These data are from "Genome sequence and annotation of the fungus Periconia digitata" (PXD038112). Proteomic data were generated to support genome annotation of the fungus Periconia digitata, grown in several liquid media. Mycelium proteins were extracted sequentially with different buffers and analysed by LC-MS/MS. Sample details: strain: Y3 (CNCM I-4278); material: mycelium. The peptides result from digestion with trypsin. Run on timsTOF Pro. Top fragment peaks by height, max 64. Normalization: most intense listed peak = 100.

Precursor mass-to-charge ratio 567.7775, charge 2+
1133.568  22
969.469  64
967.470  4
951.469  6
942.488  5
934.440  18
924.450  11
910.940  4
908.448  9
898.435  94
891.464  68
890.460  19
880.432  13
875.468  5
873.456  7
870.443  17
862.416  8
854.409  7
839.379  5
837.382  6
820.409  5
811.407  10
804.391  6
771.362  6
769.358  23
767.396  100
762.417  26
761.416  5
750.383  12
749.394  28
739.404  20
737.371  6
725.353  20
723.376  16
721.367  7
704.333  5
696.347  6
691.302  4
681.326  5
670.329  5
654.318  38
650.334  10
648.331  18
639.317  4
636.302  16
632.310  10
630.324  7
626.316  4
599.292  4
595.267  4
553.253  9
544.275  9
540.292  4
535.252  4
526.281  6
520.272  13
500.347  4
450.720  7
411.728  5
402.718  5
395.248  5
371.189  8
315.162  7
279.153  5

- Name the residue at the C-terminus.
  F (phenylalanine).

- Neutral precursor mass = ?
  From (m/z − 1.00728) × 2 we get 1133.540 Da.

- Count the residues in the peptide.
  It has 10 residues.

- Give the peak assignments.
  934.44 y8 | 315.16 b3 | 654.32 b6 | 767.40 b7 | 898.44 b8 | 969.47 b9 | 535.25 b5-H2O | 636.30 b6-H2O | 749.39 b7-H2O | 880.43 b8-H2O | 951.47 b9-H2O | 626.32 a6 | 739.40 a7 | 870.44 a8

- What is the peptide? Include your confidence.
  1) SLNTHTLMAF - 99%

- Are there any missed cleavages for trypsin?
  No missed sites.

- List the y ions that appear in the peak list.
  y8.

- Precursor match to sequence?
  Theoretical m/z 567.7842; mass error -11.9 ppm.

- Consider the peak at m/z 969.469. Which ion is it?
  At m/z 969.469: b9, corresponding to the first 9 residues (SLNTHTLMA), charge 1+.